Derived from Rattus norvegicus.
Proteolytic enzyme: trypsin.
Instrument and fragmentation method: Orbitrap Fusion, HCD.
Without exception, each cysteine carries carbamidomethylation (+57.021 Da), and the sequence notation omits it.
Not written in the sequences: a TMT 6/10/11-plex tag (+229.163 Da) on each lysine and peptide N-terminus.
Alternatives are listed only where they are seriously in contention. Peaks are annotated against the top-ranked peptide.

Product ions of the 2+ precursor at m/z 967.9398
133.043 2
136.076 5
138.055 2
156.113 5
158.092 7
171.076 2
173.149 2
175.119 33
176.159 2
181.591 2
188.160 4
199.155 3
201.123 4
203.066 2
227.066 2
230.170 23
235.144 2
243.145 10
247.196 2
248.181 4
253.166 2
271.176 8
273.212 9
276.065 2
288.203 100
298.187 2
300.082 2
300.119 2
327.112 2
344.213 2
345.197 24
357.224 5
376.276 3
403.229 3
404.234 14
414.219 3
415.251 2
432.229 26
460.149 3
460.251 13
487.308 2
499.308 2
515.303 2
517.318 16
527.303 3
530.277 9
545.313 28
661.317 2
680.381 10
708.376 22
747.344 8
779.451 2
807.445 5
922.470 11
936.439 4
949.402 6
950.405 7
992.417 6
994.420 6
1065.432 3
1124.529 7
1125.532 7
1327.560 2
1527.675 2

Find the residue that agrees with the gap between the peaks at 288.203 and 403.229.
A difference of 115.026 is observed; it matches aspartate (D), residue mass 115.027.

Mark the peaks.
175.119 [y1], 288.203 [y2], 403.229 [y3], 345.197 [b1], 432.229 [b2], 545.313 [b3], 708.376 [b4], 807.445 [b5], 922.470 [b6], 1124.529 [b8], 158.092 [y1-NH3], 271.176 [y2-NH3], 747.344 [y6-CH4SO], 949.402 [y8-CH4SO], 414.219 [b2-H2O], 527.303 [b3-H2O], 404.234 [a2], 517.318 [a3], 680.381 [a4], 779.451 [a5], 201.123 [internal SL], 203.066 [internal DS], 276.065 [internal DC], 133.043 [immonium C(cam)], 136.076 [immonium Y], 230.170 [intact tag], 950.405 [y8-CH4SO 13C], 1125.532 [b8 13C]

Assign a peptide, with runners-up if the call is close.
DSLYVDSDCTM[Oxidation]DIR, probability 99%

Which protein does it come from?
Profilin-2 (Pfn2, Q9EPC6), residues 76 to 89.

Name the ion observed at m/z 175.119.
Peak at m/z 175.119, assigned y1: the last residue (R), charge 1+.

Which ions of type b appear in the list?
b1, b2, b3, b4, b5, b6 and b8.

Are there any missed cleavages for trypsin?
There are none.